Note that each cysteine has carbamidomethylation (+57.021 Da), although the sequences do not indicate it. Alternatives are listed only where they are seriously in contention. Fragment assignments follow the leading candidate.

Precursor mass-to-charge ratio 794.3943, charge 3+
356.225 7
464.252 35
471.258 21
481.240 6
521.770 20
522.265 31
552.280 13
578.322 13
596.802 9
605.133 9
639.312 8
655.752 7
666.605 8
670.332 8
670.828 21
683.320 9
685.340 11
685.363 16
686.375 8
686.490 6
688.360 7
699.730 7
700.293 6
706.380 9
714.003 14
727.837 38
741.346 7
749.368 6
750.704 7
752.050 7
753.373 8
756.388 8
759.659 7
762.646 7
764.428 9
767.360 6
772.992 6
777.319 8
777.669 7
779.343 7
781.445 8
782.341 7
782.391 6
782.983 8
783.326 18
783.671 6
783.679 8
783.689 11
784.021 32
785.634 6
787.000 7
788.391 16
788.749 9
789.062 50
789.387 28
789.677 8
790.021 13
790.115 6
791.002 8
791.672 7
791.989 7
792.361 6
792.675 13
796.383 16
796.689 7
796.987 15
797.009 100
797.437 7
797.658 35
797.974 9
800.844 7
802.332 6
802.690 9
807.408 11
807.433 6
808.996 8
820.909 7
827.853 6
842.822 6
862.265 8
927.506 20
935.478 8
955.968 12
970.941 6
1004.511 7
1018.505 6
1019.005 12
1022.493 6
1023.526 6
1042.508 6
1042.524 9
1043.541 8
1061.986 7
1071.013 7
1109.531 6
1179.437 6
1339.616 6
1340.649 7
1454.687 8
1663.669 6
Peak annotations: none made
Putative peptide: no reliable match
Observed mass: 2380.161 Da

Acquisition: This one is from Candidatus Lokiarchaeum ossiferum. Sample conditions: material: formaldehyde-crosslinked cell lysate; treatment: anti-Lokiactin antibody pull-down; extract: immunoprecipitation, on-bead digest. Protein cleavage by trypsin. Mass spectrometer: timsTOF HT.